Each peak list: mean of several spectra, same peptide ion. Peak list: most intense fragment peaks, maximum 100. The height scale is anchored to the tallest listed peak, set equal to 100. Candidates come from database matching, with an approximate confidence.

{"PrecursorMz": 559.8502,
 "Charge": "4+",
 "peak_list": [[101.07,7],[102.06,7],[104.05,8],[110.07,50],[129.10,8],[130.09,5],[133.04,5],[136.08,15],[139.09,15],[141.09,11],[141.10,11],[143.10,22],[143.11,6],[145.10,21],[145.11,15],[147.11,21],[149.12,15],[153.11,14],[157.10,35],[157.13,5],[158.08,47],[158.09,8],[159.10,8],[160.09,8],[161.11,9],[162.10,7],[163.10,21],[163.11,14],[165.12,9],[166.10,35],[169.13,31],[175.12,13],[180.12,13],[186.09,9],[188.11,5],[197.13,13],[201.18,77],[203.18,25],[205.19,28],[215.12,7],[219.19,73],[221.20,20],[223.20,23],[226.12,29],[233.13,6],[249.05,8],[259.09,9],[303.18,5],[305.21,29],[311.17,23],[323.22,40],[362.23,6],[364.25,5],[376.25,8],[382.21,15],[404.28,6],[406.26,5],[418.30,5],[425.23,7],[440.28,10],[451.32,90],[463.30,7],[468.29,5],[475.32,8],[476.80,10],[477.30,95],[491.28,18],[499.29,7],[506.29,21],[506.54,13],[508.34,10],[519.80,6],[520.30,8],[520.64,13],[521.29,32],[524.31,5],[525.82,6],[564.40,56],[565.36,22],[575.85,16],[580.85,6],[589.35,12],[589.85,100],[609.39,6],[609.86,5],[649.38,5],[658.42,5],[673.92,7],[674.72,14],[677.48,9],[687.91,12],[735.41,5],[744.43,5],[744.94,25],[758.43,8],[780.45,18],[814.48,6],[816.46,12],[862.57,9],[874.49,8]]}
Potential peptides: {"[iTRAQ8plex]-TDK[iTRAQ8plex]PQPVNALLK[iTRAQ8plex]": 0.99}
PTMs: an iTRAQ 8-plex tag on the N-terminus, an iTRAQ 8-plex tag on K3 and an iTRAQ 8-plex tag on K12; Theoretical neutral mass: 2235.3719 Da; Intensity explained: 31%; Backbone bonds with an ion: 10 of 11; Protein match: Outer membrane protein TolC (tolC, P02930); Protein's organism: Escherichia coli
Identified fragments: b5^2 at 589.85, b3^2 at 477.30, y1 at 451.32, y2 at 564.40, b2 at 521.29, tag ion at 305.21, b8^2 at 744.94, internal PVN at 311.17, b9^2 at 780.45, internal PVNA at 382.21, b7^2 at 687.91, y5 at 862.57, y3 at 677.48, imm Q at 101.07, b5-H2O^2 at 580.85, b4^2 at 525.82, b1 at 406.26, internal K[iTRAQ8plex]PQ at 658.42, b3-H2O^2 at 468.29

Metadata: Biological source: Escherichia coli. How were the ions fragmented? By HCD.